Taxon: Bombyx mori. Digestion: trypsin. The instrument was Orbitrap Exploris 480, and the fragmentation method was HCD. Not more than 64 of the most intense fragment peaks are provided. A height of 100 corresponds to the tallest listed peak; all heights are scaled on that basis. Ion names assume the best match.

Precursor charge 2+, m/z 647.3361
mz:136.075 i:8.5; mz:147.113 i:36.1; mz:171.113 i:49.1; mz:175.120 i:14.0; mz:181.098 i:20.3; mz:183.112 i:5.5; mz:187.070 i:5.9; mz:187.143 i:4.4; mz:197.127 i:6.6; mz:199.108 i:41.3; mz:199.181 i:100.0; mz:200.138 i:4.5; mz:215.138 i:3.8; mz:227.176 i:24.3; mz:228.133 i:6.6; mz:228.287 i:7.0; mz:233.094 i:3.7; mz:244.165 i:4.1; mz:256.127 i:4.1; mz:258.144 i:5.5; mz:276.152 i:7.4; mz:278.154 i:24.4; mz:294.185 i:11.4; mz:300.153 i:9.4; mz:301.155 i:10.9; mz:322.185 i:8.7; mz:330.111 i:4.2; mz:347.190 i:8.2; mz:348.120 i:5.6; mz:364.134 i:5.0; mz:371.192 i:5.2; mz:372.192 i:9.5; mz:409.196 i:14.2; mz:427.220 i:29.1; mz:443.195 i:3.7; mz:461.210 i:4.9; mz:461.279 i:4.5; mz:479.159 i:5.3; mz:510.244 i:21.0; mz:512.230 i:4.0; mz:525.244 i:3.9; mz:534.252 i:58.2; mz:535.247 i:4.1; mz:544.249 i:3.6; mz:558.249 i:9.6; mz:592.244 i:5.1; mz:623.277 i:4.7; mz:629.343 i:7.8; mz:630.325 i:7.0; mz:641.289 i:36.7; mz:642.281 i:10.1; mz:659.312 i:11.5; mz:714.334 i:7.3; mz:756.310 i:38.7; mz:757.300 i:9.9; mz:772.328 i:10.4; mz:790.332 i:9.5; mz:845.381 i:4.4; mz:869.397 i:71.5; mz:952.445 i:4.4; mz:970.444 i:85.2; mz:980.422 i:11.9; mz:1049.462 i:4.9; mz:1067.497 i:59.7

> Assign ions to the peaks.
| m/z | ion |
|---|---|
| 147.113 | y1 |
| 278.154 | y2 |
| 409.196 | y3 |
| 510.244 | y4 |
| 641.289 | y5 |
| 756.310 | y6 |
| 869.397 | y7 |
| 970.444 | y8 |
| 1067.497 | y9 |
| 534.252 | y9(2+) |
| 227.176 | b2 |
| 623.277 | y5-H2O |
| 525.244 | y9-H2O(2+) |
| 199.181 | a2 |
| 171.113 | internal PT-CO |
| 181.098 | internal PT-H2O |
| 187.143 | internal TL-CO |
| 197.127 | internal TL-H2O |
| 199.108 | internal PT |
| 215.138 | internal TL |
| 364.134 | internal MTM |
| 427.220 | internal PTLD |
| 461.210 | internal TLDM |
| 659.312 | internal PTLDMT |

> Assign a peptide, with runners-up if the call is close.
{"LLPTLDMTMMK": "99%"}

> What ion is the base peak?
For m/z 199.181, the assignment is a2: the first 2 residues (LL), charge 1+, minus CO.

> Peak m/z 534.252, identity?
m/z 534.252 represents y9(2+), namely the last 9 residues (PTLDMTMMK), charge 2+.

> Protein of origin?
Sex-specific storage-protein 1 (SP1, P09179), residues 646 to 656; number of other genes with the same peptide: 1.

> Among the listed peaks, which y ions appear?
y1, y2, y3, y4, y5, y6, y7, y8 and y9.